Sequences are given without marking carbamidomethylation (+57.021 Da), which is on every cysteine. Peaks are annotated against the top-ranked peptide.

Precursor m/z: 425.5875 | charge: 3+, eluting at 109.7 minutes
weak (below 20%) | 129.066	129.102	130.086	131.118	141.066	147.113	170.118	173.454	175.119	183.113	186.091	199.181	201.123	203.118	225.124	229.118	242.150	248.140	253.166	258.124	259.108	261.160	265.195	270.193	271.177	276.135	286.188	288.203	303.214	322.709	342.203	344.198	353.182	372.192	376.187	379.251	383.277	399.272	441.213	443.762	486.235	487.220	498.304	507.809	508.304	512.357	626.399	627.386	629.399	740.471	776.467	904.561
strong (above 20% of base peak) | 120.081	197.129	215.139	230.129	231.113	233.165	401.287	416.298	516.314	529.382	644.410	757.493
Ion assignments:
m/z 147.113: y1
m/z 303.214: y2
m/z 416.298: y3
m/z 529.382: y4
m/z 265.195: y4++
m/z 644.410: y5
m/z 322.709: y5++
m/z 757.493: y6
m/z 379.251: y6++
m/z 904.561: y7
m/z 129.102: y1-H2O
m/z 130.086: y1-NH3
m/z 286.188: y2-NH3
m/z 399.272: y3-NH3
m/z 512.357: y4-NH3
m/z 626.399: y5-H2O
m/z 627.386: y5-NH3
m/z 740.471: y6-NH3
m/z 507.809: y8-H2O++
m/z 508.304: y8-NH3++
m/z 225.124: b2-H2O
m/z 353.182: b3-H2O
m/z 215.139: a2
m/z 201.123: int LD-CO
m/z 229.118: int LD
m/z 233.165: int FL-CO
m/z 242.150: int LQ
m/z 248.140: int QF-CO
m/z 261.160: int FL
m/z 270.193: int LR
m/z 276.135: int QF
m/z 342.203: int LDL
m/z 376.187: int FLD
m/z 383.277: int LLR
m/z 498.304: int DLLR
m/z 120.081: imm F
Candidate sequences:
1. ELQFLDLLRK (prob. 99%)
Calculated monoisotopic mass: 1273.7394 Da
Backbone bonds with an ion: 7 of 9
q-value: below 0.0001
Source protein: META domain protein (HMPREF0397_1592, D5REF7)
Protein positions: 113-122
Species: Fusobacterium nucleatum
Precursor neutral mass: 1273.741 Da
Order taken from the database: E1-Q3

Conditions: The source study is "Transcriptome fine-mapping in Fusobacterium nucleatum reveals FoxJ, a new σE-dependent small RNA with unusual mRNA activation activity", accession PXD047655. Sample from Fusobacterium nucleatum subsp. nucleatum ATCC 23726. Sample conditions: strain: ATCC 23726; material: cells; genome: NZ_CP028109.1. Enzyme: trypsin. Instrument = Orbitrap Fusion; fragmentation = HCD.